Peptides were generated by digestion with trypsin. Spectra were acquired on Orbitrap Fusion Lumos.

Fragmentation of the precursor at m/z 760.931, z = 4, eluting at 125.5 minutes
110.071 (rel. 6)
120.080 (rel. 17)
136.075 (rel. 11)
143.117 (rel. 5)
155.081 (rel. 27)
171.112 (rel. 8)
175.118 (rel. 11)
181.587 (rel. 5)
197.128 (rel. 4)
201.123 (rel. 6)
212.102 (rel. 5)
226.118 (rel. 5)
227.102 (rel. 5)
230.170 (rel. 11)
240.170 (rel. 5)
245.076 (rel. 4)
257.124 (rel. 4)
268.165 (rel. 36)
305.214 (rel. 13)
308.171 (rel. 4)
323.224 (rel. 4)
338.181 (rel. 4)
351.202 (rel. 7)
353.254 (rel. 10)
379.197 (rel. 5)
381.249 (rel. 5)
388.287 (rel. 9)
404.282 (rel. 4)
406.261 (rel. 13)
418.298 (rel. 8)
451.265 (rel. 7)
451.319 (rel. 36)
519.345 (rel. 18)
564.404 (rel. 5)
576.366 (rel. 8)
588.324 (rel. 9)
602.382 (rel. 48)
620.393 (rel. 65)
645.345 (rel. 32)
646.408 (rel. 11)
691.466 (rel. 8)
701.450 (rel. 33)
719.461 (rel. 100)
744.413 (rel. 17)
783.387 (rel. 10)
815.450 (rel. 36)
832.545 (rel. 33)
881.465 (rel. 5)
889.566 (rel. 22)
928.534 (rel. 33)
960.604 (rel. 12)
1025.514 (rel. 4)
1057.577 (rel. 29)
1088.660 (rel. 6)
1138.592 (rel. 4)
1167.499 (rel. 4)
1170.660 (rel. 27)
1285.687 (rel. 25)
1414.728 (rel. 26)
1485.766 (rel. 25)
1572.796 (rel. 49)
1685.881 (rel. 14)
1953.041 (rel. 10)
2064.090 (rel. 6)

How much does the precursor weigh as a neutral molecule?
With 1.00728 as the proton mass, (m/z − 1.00728) × 4 = 3039.695 Da.

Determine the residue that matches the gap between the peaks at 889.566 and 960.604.
The match is alanine (A): gap 71.038, residue mass 71.037.

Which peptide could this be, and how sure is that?
(+304.21)-TLTVLGAQPGLLSAEDLELAVGHLYR
Assignment confidence: 0.99

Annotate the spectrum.
y1 175.12
y2 338.18
y3 451.27
y4 588.32
y5 645.35
y6 744.41
y7 815.45
y8 928.53
y9 1057.58
y10 1170.66
y11 1285.69
y12 1414.73
y13 1485.77
y14 1572.80
y15 1685.88
y18 1953.04
b1 406.26
b2 519.35
b3 620.39
b4 719.46
b5 832.55
b6 889.57
b7 960.60
b8 1088.66
b3-18 602.38
b4-18 701.45
a4 691.47
internal LG-28 143.12
internal PG 155.08
internal LG 171.11
internal TV 201.12
internal QP 226.12
internal ED 245.08
internal GAQ 257.12
internal PGL 268.17
internal GHL 308.17
internal PGLL 381.25
imm. H 110.07
imm. Y 136.08
cleaved tag 305.21